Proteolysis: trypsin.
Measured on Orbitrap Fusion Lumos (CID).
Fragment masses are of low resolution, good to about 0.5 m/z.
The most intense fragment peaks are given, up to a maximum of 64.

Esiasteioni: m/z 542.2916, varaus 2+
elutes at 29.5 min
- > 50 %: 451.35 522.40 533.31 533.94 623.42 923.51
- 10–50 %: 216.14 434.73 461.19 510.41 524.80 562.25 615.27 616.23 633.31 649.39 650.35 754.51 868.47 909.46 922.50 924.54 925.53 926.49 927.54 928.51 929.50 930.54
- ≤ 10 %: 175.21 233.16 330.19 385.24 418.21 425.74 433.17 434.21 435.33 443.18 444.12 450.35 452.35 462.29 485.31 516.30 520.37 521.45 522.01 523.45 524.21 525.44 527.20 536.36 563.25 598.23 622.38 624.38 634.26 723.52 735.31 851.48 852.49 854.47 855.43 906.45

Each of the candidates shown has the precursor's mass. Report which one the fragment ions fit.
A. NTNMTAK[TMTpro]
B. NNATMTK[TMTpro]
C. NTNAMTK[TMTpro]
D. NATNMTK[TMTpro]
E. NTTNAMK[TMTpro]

Candidate A, NTNMTAK[TMTpro].

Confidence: 99%
Assignments:
216.14  b2+
330.19  b3+
433.17  a4+
434.73  y5++
443.18  b4-H2O+
444.12  b4-NH3+
451.35  y1+
452.35  y1+ iso1
461.19  b4+
462.29  b4+ iso1
485.31  y6++
522.40  y2+
523.45  y2+ iso1
533.31  prec-H2O++
562.25  b5+
563.25  b5+ iso1
615.27  b6-H2O+
623.42  y3+
624.38  y3+ iso1
633.31  b6+
634.26  b6+ iso1
754.51  y4+
851.48  y5-NH3+
868.47  y5+